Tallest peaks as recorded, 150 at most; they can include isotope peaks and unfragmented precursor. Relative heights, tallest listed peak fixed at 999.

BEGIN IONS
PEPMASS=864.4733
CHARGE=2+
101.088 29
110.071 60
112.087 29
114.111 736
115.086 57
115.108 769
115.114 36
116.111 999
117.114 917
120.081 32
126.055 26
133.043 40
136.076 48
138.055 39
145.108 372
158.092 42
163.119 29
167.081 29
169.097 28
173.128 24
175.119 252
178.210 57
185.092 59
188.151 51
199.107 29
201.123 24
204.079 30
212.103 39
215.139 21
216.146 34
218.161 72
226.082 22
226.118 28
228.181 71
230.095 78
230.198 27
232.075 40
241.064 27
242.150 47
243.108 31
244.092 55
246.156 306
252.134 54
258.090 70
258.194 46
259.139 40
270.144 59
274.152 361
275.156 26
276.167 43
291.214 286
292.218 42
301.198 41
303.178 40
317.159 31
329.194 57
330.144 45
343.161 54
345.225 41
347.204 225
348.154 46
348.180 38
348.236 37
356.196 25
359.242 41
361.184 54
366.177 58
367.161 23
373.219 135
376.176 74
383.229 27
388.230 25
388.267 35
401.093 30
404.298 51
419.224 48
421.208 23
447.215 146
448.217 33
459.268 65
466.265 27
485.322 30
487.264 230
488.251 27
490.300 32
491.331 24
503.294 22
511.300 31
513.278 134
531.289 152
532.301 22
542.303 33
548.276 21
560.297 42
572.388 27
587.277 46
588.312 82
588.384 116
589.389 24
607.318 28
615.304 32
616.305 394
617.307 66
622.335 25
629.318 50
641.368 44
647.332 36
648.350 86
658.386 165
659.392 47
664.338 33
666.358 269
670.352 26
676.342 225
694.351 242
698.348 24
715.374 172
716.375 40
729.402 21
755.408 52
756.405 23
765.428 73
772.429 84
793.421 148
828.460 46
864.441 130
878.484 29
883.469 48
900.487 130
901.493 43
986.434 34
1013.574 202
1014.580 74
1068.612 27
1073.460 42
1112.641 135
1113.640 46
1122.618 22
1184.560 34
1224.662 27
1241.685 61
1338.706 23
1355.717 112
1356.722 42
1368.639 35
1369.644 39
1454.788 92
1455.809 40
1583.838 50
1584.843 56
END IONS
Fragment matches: 112.09 = Imm-R-NH3 | 114.11 = reporter ion | 115.11 = reporter ion | 115.11 = reporter ion | 116.11 = reporter ion | 117.11 = reporter ion | 145.11 = cleaved tag | 158.09 = y1-NH3 | 175.12 = y1 | 246.16 = a1 | 252.13 = int(PAT-H2O) | 259.14 = y2-NH3 | 270.14 = int(PAT) | 274.15 = b1 | 275.16 = b1 isotope | 276.17 = y2 | 343.16 = int(VNE) | 345.23 = a2 | 373.22 = b2 | 383.23 = int(PATI) | 459.27 = a3 | 487.26 = b3 | 490.30 = y4 | 588.31 = a4 | 616.31 = b4 | 617.31 = b4 isotope | 641.37 = y6-NH3 | 658.39 = y6 | 659.39 = y6 isotope | 698.35 = b5-NH3 | 715.37 = b5 | 716.38 = b5 isotope | 755.41 = y7-NH3 | 756.41 = y7-NH3 isotope | 772.43 = y7 | 828.46 = b6 | 883.47 = y8-NH3 | 900.49 = y8 | 901.49 = y8 isotope | 1013.57 = y9 | 1014.58 = y9 isotope | 1112.64 = y10 | 1113.64 = y10 isotope | 1224.66 = y11-NH3 | 1241.69 = y11 | 1338.71 = y12-NH3 | 1355.72 = y12 | 1356.72 = y12 isotope | 1454.79 = y13
Best match: [iTRAQ4plex]-EVNEVIQNPATITR [almost certain, 99%]
Chemical formula: C71[13C]3H126N21[15N]O25; Monoisotopic mass: 1726.9335 Da; Precursor error: -0.9 ppm; Intensity explained: 59%; Bond coverage: 11 of 13; Source protein: E3 ubiquitin-protein ligase ARIH1 (Arih1, Q9Z1K5); Residues: 117-130; Taxon: Mus musculus; Neutral mass: 1726.932 Da

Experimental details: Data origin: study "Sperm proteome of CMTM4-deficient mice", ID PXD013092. Organism: Mus musculus. Sample conditions: material: sperm; itraq mix: Cmtm4 knockout and wild type. The peptides result from digestion with trypsin. Source instrument: Q Exactive.